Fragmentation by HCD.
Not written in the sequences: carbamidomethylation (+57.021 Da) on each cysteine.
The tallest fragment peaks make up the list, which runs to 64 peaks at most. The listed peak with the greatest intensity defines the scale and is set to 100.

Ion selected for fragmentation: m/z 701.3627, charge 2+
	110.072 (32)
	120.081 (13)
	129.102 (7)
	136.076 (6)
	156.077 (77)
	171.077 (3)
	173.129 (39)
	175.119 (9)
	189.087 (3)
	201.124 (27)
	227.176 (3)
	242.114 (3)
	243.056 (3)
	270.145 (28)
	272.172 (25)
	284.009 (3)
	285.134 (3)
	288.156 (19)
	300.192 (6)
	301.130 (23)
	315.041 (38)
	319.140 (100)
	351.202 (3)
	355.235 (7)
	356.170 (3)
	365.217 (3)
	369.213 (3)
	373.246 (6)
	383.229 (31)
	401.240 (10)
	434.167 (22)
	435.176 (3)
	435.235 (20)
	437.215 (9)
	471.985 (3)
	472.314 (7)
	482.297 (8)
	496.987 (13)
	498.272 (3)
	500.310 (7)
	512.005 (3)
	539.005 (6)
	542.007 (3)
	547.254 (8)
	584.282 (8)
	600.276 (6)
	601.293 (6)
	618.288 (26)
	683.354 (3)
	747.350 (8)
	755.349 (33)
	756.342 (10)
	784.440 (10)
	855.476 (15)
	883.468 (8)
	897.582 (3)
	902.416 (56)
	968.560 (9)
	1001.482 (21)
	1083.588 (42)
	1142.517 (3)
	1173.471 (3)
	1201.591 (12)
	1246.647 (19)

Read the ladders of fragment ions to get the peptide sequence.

Taking the precursor at m/z 701.3627 with its charge of 2+, we get a neutral mass of 1400.711 Da.

y series, reading in from the C-terminus, initial value water plus a proton (19.018):
y1 156.077: +137.059 = H
y2 319.140: +163.063 = Y
y3 434.167: +115.027 = D
y4 547.254: +113.087 = L/I
y5 618.288: +71.034 = A
y6 755.349: +137.061 = H
y7 902.416: +147.067 = F
y8 1001.482: +99.066 = V
y10 1201.591: +200.109 = a gap (could be L/I + S, or T + V, in either order)
Whole peptide (MH+) minus the last y ion: 200.13 = a gap (could be L/I + S, or T + V, in either order)

b series, reading in from the N-terminus, initial value a proton (1.007):
b2 201.124: +200.117 = a gap (could be L/I + S, or T + V, in either order)
b3 288.156: +87.032 = S
b4 401.240: +113.084 = L/I
b5 500.310: +99.070 = V
b7 784.440: +284.130 = a gap (could be F + H, in either order)
b8 855.476: +71.036 = A
b9 968.560: +113.084 = L/I
b10 1083.588: +115.028 = D
b11 1246.647: +163.059 = Y
Last b ion to whole peptide (MH+, less water): 137.06 = H

From these steps alone: <gap 200.117>SLVFHALDYH. Any L could be I.

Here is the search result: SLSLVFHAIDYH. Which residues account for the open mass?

The gap of 200.117 is SL, calculated 200.116.
The peptide's calculated mass is 1400.709 Da.

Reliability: very strong, 99%
Ions assigned: 156.077 (y1) | 319.140 (y2) | 434.167 (y3) | 547.254 (y4) | 618.288 (y5) | 755.349 (y6) | 902.416 (y7) | 1001.482 (y8) | 1201.591 (y10) | 201.124 (b2) | 288.156 (b3) | 401.240 (b4) | 500.310 (b5) | 784.440 (b7) | 855.476 (b8) | 968.560 (b9) | 1083.588 (b10) | 1246.647 (b11) | 301.130 (y2-H2O) | 600.276 (y5-H2O) | 270.145 (b3-H2O) | 383.229 (b4-H2O) | 482.297 (b5-H2O) | 173.129 (a2) | 373.246 (a4) | 472.314 (a5) | 285.134 (internal-FH) | 300.192 (internal-SLV) | 356.170 (internal-FHA) | 437.215 (internal-HAID) | 110.072 (immonium H) | 120.081 (immonium F) | 136.076 (immonium Y)